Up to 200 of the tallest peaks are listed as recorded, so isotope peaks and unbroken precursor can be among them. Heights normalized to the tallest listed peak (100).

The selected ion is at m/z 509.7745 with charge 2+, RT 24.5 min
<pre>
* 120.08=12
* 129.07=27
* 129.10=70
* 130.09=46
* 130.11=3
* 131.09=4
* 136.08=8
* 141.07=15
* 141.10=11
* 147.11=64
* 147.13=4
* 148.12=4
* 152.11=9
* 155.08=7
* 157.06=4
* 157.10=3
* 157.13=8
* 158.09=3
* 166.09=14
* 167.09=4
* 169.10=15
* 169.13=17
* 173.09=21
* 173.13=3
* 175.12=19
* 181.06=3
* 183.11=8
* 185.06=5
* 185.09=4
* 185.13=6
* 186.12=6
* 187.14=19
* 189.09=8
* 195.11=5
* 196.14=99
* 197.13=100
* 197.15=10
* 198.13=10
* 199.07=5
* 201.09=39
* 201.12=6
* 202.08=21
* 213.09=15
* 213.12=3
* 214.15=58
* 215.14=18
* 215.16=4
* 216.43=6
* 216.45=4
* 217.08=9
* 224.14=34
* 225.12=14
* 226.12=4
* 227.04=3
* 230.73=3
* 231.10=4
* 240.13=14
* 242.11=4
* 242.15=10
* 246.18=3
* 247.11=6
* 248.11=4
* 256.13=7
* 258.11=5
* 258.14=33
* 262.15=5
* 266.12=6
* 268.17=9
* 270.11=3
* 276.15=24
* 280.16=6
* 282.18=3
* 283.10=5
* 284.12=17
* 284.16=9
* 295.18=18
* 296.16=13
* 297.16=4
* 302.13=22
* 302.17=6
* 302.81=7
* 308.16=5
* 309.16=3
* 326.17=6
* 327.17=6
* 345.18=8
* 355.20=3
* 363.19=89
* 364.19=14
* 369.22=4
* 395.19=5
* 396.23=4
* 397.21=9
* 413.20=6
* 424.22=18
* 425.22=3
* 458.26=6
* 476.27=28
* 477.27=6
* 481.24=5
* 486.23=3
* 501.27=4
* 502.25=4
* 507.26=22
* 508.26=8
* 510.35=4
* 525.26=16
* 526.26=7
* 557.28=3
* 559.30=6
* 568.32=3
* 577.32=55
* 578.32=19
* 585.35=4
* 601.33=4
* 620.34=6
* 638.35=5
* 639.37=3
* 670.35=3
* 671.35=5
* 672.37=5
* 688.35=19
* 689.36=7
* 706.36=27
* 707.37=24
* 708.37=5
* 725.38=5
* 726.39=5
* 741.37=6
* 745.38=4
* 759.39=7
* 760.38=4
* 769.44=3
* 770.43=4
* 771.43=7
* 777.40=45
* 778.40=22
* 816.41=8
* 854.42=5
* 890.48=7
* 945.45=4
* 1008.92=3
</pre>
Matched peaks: int TL-H2O (197.13) | y3 (363.19) | y1-H2O (129.10) | y1 (147.11) | a2 (214.15) | y5 (577.32) | y1-NH3 (130.09) | y7 (777.40) | int AE (201.09) | b2-H2O (224.14) | y2-H2O (258.14) | y4 (476.27) | y6 (706.36) | y2 (276.15) | y6 iso1 (707.37) | y7 iso1 (778.40) | int AET (302.13) | int AE-CO (173.09) | y5 iso1 (578.32) | y6-H2O (688.35) | int TL-CO (187.14) | int TL (215.14) | b4-H2O (424.22) | b3-H2O (295.18) | int AET-H2O (284.12) | b5-H2O (525.26) | int ET-H2O (213.09) | y3 iso1 (364.19) | b2-NH3 (225.12) | b3-NH3 (296.16) | b2 (242.15) | int TL-H2O iso1 (198.13) | int SE (217.08) | int TLS-H2O (284.16) | y3-H2O (345.18) | int LS-H2O (183.11) | int SE-CO (189.09) | int LA-CO (157.13) | y6-H2O iso1 (689.36) | y8 (890.48) | b5-H2O iso1 (526.26) | y7-H2O (759.39) | y4-H2O (458.26) | int LA (185.13) | int LS (201.12) | y4 iso1 (477.27) | int TLS (302.17) | b8-H2O (854.42) | b7-H2O (725.38) | b7-H2O iso1 (726.39) | int SE-H2O (199.07) | y6 iso2 (708.37) | b6-H2O (638.35) | y1 iso1 (148.12) | y1-NH3 iso1 (131.09) | a2 iso1 (215.16) | int ET (231.10) | b3-NH3 iso1 (297.16) | y1-H2O iso1 (130.11) | int LS-CO (173.13) | b4-H2O iso1 (425.22)
Rank 1: QLAETLSEK
Confidence: 99%
Also possible: none found
Theoretical neutral mass: 1017.5342 Da | Share of listed intensity explained: 66% | Cleavages seen: 8 of 8 | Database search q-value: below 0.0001 | Source protein: Glutaredoxin (grxA, B4ET14) | Residues: 19-27 | Observed mass: 1017.534 Da

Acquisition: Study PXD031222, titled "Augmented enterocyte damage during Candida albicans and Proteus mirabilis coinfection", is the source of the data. Organisms in this study: Candida albicans and Proteus mirabilis HI4320. Proteins were subjected to digestion with trypsin. Run on Q Exactive HF.